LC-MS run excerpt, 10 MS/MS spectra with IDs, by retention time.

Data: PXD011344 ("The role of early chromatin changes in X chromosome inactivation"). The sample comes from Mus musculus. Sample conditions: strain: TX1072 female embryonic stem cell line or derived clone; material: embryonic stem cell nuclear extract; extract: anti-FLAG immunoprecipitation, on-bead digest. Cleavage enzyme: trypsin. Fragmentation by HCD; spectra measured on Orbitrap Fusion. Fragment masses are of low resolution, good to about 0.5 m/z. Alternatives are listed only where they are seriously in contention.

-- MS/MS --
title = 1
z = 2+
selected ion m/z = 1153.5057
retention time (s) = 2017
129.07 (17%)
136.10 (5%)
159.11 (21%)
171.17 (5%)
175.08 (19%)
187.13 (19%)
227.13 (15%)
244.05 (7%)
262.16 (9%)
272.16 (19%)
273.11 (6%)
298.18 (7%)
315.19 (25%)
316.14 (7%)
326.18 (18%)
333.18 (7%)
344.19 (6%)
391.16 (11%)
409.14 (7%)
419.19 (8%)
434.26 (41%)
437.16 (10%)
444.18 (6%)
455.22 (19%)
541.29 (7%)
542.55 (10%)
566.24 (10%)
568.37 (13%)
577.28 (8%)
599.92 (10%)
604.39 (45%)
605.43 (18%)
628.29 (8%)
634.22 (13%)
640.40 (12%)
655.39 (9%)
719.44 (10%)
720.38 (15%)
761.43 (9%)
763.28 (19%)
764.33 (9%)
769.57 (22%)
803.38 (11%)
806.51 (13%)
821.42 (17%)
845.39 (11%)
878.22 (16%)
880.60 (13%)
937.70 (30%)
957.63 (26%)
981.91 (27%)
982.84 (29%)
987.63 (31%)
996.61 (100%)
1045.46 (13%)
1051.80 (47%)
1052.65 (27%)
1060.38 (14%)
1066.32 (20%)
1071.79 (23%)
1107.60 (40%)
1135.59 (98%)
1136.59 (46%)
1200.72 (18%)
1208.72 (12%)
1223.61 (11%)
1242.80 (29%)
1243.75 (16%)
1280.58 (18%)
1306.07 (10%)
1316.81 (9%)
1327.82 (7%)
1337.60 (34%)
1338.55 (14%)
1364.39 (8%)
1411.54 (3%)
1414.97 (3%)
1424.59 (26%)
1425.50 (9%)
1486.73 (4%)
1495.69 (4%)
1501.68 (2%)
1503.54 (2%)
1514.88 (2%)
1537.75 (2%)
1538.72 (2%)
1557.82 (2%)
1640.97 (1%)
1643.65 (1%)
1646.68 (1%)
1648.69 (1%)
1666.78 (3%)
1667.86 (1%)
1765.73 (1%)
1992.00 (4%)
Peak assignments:
m/z 175.08: y1
m/z 262.16: y2
m/z 391.16: y3
m/z 577.28: y5
m/z 634.22: y6
m/z 763.28: y7
m/z 1223.61: y13
m/z 1280.58: y14
m/z 1337.60: y15
m/z 1424.59: y16
m/z 1537.75: y17
m/z 1666.78: y18
m/z 1765.73: y19
m/z 1992.00: y21
m/z 996.61: y21^2
m/z 187.13: b2
m/z 315.19: b3
m/z 541.29: b5
m/z 640.40: b6
m/z 244.05: y2-H2O
m/z 1648.69: y18-H2O
m/z 987.63: y21-H2O^2
m/z 298.18: b3-NH3
m/z 1411.54: b16-NH3
m/z 159.11: a2
m/z 769.57: y17^2 or b7
m/z 764.33: y7 13C
m/z 1338.55: y15 13C
m/z 1425.50: y16 13C
m/z 1538.72: y17 13C
m/z 1667.86: y18 13C
Potential peptides:
1) SVQPEVELSGGSGSGGDEGADESR - firm

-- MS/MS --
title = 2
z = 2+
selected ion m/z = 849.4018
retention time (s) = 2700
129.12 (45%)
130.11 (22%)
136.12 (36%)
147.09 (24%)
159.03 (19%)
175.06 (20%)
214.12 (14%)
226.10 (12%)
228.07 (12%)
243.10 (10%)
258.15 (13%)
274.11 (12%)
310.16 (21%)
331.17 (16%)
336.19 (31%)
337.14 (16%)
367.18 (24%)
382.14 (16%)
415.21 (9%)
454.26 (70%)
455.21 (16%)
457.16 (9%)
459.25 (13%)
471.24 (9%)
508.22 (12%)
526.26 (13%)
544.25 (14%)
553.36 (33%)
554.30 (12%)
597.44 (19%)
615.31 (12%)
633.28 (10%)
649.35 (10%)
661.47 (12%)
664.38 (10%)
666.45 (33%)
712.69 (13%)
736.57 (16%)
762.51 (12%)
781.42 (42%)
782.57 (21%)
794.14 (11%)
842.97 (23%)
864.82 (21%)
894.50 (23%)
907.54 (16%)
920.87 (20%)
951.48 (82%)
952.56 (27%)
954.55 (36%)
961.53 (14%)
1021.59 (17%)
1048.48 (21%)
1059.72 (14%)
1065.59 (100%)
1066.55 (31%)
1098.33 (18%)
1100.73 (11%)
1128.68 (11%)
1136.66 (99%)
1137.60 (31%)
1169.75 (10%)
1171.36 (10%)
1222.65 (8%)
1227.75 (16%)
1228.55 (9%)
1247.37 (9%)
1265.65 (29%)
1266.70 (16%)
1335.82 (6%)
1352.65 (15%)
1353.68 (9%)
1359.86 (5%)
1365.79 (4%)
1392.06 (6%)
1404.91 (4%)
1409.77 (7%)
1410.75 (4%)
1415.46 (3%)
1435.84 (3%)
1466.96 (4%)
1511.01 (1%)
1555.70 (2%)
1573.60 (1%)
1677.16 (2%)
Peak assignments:
m/z 310.16: y2
m/z 367.18: y3
m/z 454.26: y4
m/z 553.36: y5
m/z 666.45: y6
m/z 781.42: y7
m/z 894.50: y8
m/z 951.48: y9
m/z 1065.59: y10
m/z 1136.66: y11
m/z 1265.65: y12
m/z 1352.65: y13
m/z 1409.77: y14
m/z 762.51: y16^2
m/z 175.06: b2
m/z 633.28: b8
m/z 129.12: y1-H2O
m/z 649.35: y6-NH3
m/z 1335.82: y13-NH3
m/z 214.12: b3-H2O
m/z 415.21: b6-H2O
m/z 544.25: b7-H2O
m/z 615.31: b8-H2O
m/z 147.09: y1 or a2
m/z 136.12: imm Y
m/z 455.21: y4 13C
m/z 554.30: y5 13C
m/z 782.57: y7 13C
m/z 952.56: y9 13C
m/z 1066.55: y10 13C
m/z 1137.60: y11 13C
m/z 1266.70: y12 13C
m/z 1353.68: y13 13C
m/z 1410.75: y14 13C
Potential peptides:
1) SSGGGSEANGLDLVSGYK - firm

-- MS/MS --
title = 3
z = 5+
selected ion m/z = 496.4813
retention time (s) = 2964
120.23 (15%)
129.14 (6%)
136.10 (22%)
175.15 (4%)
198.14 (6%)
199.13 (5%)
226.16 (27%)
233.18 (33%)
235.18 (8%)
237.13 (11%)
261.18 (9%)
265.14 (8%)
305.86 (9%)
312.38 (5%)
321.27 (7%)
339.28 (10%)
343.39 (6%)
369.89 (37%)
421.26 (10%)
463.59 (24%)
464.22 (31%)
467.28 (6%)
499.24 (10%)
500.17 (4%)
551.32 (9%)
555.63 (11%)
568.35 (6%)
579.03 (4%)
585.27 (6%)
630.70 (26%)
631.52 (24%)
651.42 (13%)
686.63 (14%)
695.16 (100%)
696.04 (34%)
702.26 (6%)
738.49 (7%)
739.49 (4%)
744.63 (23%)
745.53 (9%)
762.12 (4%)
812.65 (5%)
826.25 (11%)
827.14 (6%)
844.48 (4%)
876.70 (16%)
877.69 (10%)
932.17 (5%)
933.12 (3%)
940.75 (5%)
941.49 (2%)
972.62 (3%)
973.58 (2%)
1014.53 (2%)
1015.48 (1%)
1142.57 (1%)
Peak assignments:
m/z 321.27: y5^2
m/z 738.49: y6
m/z 369.89: y6^2
m/z 972.62: y8
m/z 695.16: y11^2
m/z 463.59: y11^3
m/z 744.63: y12^2
m/z 826.25: y13^2
m/z 551.32: y13^3
m/z 876.70: y14^2
m/z 940.75: y15^2
m/z 261.18: b2
m/z 129.14: y1-H2O
m/z 233.18: a2
m/z 120.23: imm F
m/z 136.10: imm Y
m/z 739.49: y6 13C
Potential peptides:
1) LFPQLQTYVPYRPHPPQLRK - good

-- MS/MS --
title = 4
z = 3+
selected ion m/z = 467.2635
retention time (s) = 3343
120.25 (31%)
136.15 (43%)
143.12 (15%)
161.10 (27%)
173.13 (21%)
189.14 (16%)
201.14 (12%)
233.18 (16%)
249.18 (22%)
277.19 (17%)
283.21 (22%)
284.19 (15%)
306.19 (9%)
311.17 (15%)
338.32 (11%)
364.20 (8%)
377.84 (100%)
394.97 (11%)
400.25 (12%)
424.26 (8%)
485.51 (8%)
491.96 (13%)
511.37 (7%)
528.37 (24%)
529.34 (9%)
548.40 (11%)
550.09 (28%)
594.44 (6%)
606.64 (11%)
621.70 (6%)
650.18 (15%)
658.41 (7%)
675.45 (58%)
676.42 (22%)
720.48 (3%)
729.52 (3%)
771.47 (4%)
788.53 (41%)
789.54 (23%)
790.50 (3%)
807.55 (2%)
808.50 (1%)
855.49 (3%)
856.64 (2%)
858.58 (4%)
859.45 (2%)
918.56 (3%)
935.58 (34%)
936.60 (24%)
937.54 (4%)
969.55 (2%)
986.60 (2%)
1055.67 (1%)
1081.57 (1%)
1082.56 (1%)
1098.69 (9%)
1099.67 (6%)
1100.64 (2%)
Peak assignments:
m/z 400.25: y3
m/z 201.14: y3^2
m/z 528.37: y4
m/z 675.45: y5
m/z 338.32: y5^2
m/z 788.53: y6
m/z 394.97: y6^2
m/z 935.58: y7
m/z 1098.69: y8
m/z 550.09: y8^2
m/z 606.64: y9^2
m/z 650.18: y10^2
m/z 189.14: b2
m/z 233.18: b4^2
m/z 511.37: y4-NH3
m/z 658.41: y5-NH3
m/z 771.47: y6-NH3
m/z 918.56: y7-NH3
m/z 491.96: b8-H2O^2
m/z 161.10: a2
m/z 120.25: imm F
m/z 136.15: imm Y
m/z 529.34: y4 13C
m/z 676.42: y5 13C
m/z 789.54: y6 13C
m/z 936.60: y7 13C
m/z 1099.67: y8 13C
Potential peptides:
1) TSLYFLFQRPK - firm

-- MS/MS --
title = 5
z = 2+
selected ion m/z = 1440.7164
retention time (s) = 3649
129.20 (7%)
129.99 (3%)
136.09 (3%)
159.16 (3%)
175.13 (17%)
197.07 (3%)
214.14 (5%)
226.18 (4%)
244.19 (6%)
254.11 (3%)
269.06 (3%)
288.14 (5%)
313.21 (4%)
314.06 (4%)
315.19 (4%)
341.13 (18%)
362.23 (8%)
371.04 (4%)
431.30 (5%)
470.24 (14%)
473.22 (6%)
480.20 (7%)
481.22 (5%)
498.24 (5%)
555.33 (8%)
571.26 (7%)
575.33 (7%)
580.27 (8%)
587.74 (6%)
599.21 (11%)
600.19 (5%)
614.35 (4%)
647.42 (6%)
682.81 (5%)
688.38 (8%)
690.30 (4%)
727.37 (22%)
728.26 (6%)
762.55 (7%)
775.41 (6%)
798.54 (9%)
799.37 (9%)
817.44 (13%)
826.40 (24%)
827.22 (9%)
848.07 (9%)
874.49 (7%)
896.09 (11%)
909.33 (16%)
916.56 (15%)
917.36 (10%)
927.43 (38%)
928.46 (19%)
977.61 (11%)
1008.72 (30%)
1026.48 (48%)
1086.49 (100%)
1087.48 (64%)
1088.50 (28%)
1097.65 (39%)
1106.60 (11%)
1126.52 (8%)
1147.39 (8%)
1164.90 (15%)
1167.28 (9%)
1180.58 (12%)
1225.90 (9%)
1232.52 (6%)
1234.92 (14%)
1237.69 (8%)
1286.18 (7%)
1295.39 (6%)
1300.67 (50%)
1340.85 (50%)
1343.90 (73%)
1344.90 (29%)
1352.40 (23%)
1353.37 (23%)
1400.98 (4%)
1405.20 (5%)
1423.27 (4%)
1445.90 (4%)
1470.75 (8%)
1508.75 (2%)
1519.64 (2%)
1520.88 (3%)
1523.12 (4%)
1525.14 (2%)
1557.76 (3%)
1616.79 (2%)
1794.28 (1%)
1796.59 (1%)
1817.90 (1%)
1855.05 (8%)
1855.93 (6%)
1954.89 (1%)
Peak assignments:
m/z 175.13: y1
m/z 431.30: y4
m/z 575.33: y6
m/z 688.38: y7
m/z 817.44: y8
m/z 874.49: y9
m/z 1300.67: y13
m/z 1470.75: y15
m/z 1557.76: y16
m/z 1855.05: y19
m/z 977.61: y20^2
m/z 1234.92: y24^2
m/z 1340.85: y26^2
m/z 799.37: b7
m/z 927.43: b8
m/z 1026.48: b9
m/z 470.24: y5-H2O
m/z 909.33: b8-H2O
m/z 1855.93: y19 13C
Potential peptides:
1) VTPDQEEQVPSISGLPEEAGELSGGKAR - firm

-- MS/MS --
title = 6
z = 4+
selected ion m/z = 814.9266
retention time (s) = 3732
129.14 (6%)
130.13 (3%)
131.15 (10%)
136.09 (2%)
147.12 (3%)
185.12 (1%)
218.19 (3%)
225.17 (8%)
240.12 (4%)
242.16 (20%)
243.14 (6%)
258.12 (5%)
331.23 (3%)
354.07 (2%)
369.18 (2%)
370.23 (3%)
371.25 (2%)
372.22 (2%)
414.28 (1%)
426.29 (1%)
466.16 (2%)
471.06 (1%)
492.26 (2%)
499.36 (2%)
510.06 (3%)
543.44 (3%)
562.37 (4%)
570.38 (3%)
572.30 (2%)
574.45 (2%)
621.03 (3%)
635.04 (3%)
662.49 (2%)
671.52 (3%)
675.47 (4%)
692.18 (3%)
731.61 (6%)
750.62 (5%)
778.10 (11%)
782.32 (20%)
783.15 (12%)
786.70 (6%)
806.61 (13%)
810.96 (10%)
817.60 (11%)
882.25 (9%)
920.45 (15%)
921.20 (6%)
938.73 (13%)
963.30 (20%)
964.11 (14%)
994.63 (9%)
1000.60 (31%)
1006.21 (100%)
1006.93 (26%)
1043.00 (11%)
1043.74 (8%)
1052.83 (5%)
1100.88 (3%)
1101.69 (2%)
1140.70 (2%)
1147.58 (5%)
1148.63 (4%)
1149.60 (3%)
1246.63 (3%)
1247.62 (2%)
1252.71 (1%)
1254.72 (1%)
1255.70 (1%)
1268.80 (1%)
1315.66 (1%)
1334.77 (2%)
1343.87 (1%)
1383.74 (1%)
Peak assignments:
m/z 147.12: y1
m/z 218.19: y2
m/z 331.23: y3
m/z 675.47: y6
m/z 510.06: y9^2
m/z 1147.58: y10
m/z 1246.63: y11
m/z 731.61: y13^2
m/z 782.32: y14^2
m/z 817.60: y15^2
m/z 938.73: y17^2
m/z 778.10: y21^3
m/z 920.45: y25^3
m/z 963.30: y26^3
m/z 242.16: b2
m/z 370.23: b3
m/z 499.36: b4
m/z 635.04: b11^2
m/z 1006.21: b18^2
m/z 129.14: y1-H2O
m/z 543.44: y5-H2O
m/z 1000.60: y9-H2O
m/z 225.17: b2-NH3
m/z 1148.63: y10 13C
m/z 1247.62: y11 13C
Potential peptides:
1) LQQENSILRDALNQATSQVESKQNTELAK - firm

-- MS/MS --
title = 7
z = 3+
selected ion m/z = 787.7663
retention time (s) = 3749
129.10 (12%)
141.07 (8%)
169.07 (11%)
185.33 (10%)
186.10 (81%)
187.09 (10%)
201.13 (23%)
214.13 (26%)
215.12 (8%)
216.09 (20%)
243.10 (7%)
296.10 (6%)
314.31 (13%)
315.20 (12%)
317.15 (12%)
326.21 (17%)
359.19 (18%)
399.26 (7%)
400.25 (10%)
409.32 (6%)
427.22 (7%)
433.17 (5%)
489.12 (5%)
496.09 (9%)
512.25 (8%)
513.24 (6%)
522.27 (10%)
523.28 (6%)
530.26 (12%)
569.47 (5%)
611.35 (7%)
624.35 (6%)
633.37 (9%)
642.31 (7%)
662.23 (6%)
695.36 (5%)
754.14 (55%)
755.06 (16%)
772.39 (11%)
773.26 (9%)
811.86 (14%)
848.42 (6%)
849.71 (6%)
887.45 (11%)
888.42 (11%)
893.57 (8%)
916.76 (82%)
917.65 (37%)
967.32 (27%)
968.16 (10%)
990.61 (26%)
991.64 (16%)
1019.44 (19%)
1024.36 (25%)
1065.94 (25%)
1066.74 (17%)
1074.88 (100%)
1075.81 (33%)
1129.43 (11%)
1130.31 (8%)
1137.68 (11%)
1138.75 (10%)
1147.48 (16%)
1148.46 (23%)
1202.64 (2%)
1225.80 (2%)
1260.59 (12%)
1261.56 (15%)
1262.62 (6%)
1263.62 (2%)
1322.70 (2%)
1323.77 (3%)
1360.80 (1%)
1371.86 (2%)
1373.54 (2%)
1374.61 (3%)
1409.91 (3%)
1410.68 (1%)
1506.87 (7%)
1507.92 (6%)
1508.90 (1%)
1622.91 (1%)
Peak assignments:
m/z 433.17: y4
m/z 633.37: y6
m/z 317.15: y6^2
m/z 893.57: y8
m/z 990.61: y9
m/z 496.09: y9^2
m/z 1137.68: y10
m/z 569.47: y10^2
m/z 1322.70: y12
m/z 662.23: y12^2
m/z 1409.91: y13
m/z 1506.87: y14
m/z 754.14: y14^2
m/z 811.86: y15^2
m/z 916.76: y17^2
m/z 967.32: y18^2
m/z 1024.36: y19^2
m/z 1074.88: y20^2
m/z 214.13: b2
m/z 530.26: b5
m/z 314.31: b6^2
m/z 1371.86: b13
m/z 129.10: y1-H2O
m/z 624.35: y11-H2O^2
m/z 512.25: b5-H2O
m/z 186.10: a2
m/z 991.64: y9 13C
m/z 1138.75: y10 13C
m/z 1507.92: y14 13C
Potential peptides:
1) NVTNTPIDPSGKFPFISLASKK - firm

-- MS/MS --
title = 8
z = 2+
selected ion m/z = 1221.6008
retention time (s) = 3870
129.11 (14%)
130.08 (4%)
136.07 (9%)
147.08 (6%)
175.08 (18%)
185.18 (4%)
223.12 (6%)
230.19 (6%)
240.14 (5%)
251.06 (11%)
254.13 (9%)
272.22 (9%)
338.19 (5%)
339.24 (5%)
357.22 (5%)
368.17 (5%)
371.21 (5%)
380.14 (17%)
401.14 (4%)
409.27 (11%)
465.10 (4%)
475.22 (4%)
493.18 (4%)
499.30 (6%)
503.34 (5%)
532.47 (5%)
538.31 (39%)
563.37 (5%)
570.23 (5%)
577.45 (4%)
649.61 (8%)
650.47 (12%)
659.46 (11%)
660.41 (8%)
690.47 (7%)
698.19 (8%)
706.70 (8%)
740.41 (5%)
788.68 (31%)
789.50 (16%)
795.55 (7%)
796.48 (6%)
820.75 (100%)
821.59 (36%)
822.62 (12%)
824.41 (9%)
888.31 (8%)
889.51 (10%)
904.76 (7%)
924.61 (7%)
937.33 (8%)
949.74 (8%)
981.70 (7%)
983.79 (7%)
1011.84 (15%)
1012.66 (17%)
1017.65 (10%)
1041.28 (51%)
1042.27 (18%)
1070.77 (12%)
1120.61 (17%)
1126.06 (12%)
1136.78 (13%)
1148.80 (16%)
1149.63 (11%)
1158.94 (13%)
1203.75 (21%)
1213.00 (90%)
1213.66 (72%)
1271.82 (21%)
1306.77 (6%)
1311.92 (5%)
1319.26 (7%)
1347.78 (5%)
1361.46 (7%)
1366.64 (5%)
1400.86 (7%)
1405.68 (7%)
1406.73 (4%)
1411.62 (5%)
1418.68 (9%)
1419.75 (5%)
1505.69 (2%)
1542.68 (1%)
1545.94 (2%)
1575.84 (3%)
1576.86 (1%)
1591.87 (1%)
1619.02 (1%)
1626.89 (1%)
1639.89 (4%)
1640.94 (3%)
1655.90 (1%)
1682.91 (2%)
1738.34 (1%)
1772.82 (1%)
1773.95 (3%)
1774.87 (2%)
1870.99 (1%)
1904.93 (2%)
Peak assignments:
m/z 175.08: y1
m/z 338.19: y2
m/z 409.27: y3
m/z 538.31: y4
m/z 740.41: y6
m/z 924.61: y8
m/z 1418.68: y12
m/z 1505.69: y13
m/z 824.41: b6
m/z 937.33: b7
m/z 1904.93: b16
m/z 1017.65: b17^2
m/z 254.13: b2-NH3
m/z 368.17: b3-NH3
m/z 1772.82: b15-NH3
m/z 357.22: a3
m/z 1213.00: prec-H2O^2
m/z 136.07: imm Y
m/z 1419.75: y12 13C
Potential peptides:
1) NRNFYELSPHIFALSDEAYR - firm

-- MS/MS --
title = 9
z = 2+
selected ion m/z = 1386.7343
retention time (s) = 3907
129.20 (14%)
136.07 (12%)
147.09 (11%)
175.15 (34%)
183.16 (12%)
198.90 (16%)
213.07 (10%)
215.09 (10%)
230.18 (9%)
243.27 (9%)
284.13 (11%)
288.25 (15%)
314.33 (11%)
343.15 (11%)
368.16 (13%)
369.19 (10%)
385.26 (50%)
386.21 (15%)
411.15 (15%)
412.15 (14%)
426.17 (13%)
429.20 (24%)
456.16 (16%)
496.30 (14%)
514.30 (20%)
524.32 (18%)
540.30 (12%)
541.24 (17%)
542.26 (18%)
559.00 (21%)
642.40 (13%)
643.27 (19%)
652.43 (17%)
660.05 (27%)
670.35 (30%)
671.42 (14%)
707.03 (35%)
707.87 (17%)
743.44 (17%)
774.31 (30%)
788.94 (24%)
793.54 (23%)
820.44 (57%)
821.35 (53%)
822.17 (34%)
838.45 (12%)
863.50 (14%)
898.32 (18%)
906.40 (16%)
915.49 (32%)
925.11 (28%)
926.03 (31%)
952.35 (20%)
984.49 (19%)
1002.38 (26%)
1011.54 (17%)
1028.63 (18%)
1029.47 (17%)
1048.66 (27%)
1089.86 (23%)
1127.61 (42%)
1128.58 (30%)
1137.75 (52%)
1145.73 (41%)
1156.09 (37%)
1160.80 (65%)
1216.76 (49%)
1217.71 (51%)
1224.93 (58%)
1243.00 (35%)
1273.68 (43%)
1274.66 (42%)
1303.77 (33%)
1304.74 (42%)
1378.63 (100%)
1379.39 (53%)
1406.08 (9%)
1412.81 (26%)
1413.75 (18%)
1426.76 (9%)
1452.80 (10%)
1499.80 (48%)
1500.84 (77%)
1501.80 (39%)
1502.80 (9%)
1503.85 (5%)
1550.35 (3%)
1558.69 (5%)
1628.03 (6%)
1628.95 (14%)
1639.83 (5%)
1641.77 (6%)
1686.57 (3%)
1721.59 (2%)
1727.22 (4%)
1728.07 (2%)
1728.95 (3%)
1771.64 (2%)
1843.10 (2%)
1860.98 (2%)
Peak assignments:
m/z 175.15: y1
m/z 288.25: y2
m/z 385.26: y3
m/z 642.40: y6
m/z 743.44: y7
m/z 1048.66: y10
m/z 1216.76: y12
m/z 1303.77: y13
m/z 1499.80: y15
m/z 1628.03: y16
m/z 1727.22: y17
m/z 429.20: b4
m/z 542.26: b5
m/z 670.35: b6
m/z 915.49: b9
m/z 1145.73: b11
m/z 1273.68: b12
m/z 411.15: b4-H2O
m/z 524.32: b5-H2O
m/z 898.32: b9-NH3
m/z 1028.63: b10-H2O
m/z 1127.61: b11-H2O
m/z 1452.80: b14-NH3
m/z 514.30: a5
m/z 652.43: b6-H2O or y13^2
m/z 386.21: y3 13C
m/z 671.42: b6 13C
m/z 1128.58: b11-H2O 13C
m/z 1274.66: b12 13C
m/z 1728.07: y17 13C
Potential peptides:
1) PTETLQTGSMVKPVSPAGTFTSAVPLR - firm

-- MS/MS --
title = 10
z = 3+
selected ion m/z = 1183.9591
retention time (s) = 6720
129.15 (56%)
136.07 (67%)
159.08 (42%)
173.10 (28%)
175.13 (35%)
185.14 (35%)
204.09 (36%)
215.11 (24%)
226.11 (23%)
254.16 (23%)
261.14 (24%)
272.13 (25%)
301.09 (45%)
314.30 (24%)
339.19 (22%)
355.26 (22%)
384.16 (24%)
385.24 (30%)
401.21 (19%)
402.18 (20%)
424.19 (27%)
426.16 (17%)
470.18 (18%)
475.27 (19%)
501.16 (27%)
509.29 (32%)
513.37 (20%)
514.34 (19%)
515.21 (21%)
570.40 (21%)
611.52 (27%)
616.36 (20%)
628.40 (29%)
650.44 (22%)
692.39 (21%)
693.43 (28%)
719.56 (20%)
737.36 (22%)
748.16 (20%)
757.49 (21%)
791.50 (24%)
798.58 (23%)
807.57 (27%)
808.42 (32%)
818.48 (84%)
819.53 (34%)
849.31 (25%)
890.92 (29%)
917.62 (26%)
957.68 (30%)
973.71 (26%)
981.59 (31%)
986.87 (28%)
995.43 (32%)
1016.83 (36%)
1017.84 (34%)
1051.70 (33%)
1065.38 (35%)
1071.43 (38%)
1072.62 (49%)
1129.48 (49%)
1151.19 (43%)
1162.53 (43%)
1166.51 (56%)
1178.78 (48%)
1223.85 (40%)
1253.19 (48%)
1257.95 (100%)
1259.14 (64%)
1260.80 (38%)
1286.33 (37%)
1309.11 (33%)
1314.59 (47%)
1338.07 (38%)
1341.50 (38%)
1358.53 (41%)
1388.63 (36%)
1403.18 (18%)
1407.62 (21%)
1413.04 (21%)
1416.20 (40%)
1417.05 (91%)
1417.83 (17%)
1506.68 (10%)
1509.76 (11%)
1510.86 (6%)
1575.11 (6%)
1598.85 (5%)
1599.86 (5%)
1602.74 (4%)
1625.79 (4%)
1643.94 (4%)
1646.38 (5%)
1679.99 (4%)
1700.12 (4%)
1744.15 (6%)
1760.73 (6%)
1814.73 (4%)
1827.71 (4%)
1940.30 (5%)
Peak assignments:
m/z 261.14: y2
m/z 509.29: y4
m/z 818.48: y7
m/z 917.62: y8
m/z 1016.83: y9
m/z 1257.95: y22^2
m/z 1314.59: y23^2
m/z 1416.20: y25^2
m/z 1509.76: y27^2
m/z 1575.11: y28^2
m/z 1625.79: y29^2
m/z 301.09: b3
m/z 402.18: b4
m/z 981.59: b27^3
m/z 129.15: y1-H2O
m/z 384.16: b4-H2O
m/z 515.21: b5-H2O
m/z 136.07: imm Y
m/z 819.53: y7 13C
Potential peptides:
1) NGETMSVGFLSQTYLEVIKAEHVVVPIVTFNK - good